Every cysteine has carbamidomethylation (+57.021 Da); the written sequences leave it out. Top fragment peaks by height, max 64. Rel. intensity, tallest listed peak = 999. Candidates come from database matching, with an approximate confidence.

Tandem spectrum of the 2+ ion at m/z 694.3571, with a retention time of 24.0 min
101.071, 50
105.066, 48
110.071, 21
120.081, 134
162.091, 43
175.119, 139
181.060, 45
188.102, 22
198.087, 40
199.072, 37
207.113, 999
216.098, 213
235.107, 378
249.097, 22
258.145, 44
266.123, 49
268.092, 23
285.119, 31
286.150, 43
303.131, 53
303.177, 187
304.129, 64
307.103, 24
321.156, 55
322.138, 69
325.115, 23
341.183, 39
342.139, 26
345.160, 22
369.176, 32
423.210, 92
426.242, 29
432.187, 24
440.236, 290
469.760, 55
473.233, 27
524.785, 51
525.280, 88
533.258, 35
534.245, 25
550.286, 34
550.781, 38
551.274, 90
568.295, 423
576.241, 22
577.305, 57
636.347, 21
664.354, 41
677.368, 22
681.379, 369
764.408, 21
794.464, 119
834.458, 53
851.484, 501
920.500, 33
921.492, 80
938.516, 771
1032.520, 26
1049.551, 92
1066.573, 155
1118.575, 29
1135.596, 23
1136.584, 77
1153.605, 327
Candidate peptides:
- SFSQSGLIQHQR, 99%
Molecular formula: C59H94N20O19 | Calculated monoisotopic mass: 1386.7004 Da | Error: -0.6 ppm | Explained intensity: 89% | Bonds covered: 10 of 11 | Order not shown by the fragments: S1-F2
Ion assignments: y1 (175.12); y2 (303.18); y3 (440.24); y4 (568.30); y5 (681.38); y6 (794.46); y7 (851.48); y7^2 (426.24); y8 (938.52); y8^2 (469.76); y9 (1066.57); y10 (1153.61); y10^2 (577.31); b2 (235.11); b3 (322.14); y2-NH3 (286.15); y3-NH3 (423.21); y4-H2O (550.29); y5-NH3 (664.35); y7-NH3 (834.46); y8-H2O (920.50); y8-NH3 (921.49); y9-NH3 (1049.55); y9-H2O^2 (524.79); y9-NH3^2 (525.28); y10-H2O (1135.60); y10-NH3 (1136.58); b3-H2O (304.13); b4-H2O (432.19); b6-H2O (576.24); a2 (207.11); int SQ-CO (188.10); int SQ-H2O (198.09); int SQ (216.10); int SGL (258.15); int QH (266.12); int SQS-H2O (285.12); int SQS (303.13); immonium Q (101.07); immonium H (110.07); immonium F (120.08)

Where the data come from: Sample conditions: run type: standard. The data were collected using HCD fragmentation. The peptides are synthetic standards.